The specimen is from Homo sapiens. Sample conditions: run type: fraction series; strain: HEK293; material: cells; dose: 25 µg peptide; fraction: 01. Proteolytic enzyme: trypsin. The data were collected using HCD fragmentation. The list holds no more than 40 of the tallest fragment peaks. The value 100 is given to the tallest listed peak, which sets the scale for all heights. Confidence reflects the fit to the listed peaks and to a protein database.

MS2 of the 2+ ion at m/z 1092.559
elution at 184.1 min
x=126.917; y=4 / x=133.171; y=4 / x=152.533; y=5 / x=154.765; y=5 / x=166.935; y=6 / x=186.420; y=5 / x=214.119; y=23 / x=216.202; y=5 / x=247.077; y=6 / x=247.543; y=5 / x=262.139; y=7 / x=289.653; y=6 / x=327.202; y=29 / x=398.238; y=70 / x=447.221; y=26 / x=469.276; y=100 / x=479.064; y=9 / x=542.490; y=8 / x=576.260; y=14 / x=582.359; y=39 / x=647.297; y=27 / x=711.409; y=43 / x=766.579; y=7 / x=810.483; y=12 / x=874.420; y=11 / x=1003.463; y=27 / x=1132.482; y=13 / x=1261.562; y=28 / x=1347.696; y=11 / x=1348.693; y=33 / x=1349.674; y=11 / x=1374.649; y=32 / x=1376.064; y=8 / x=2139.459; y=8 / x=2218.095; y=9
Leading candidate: (carb)-VAIAALEVLEEENLAENADK
Confidence: confident, 99%
PTMs: carbamylation on the N-terminus
Chemical formula: C93H154N24O36
Calculated monoisotopic mass: 2183.0958 Da
Backbone bonds with an ion: 14 of 19
Source protein: Ornithine aminotransferase, mitochondrial (OAT, P04181)
Protein's organism: Homo sapiens
Neutral mass: 2183.103 Da
Order not shown by the fragments: V1-A2, N13-L14, N17-A18, D19-K20
Fragment ions: 214.119 b2 | 262.139 y2 | 327.202 b3 | 398.238 b4 | 447.221 y4 | 469.276 b5 | 576.260 y5 | 582.359 b6 | 647.297 y6 | 711.409 b7 | 810.483 b8 | 874.420 y8 | 1003.463 y9 | 1261.562 y11 | 1374.649 y12